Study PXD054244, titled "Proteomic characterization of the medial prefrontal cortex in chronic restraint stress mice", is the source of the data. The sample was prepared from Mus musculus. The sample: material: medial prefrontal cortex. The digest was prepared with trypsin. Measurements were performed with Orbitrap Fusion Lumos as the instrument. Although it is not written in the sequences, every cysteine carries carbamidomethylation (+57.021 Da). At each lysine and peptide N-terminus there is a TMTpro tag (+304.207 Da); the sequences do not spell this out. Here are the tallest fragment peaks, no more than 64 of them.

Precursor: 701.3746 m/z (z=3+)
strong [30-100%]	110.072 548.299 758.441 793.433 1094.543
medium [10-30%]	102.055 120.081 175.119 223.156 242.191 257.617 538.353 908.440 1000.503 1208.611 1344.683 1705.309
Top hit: ENPIHIWDAFTGELR (probable)
Mods: only the fixed ones
Chemical formula: C90[13C]7H145N23[15N]2O27
Monoisotopic mass: 2101.0917 Da
Error: +4.9 ppm
Share of listed intensity explained: 78%
Bonds covered: 6 of 14
Organism: Mus musculus
Precursor neutral mass: 2101.102 Da
Assigned peaks: b2 548.299 | imm. H 110.072 | b4 758.441 | y9 1094.543 | y7 793.433 | y11 1344.683 | imm. F 120.081 | y8 908.440 | y1 175.119 | imm. E 102.055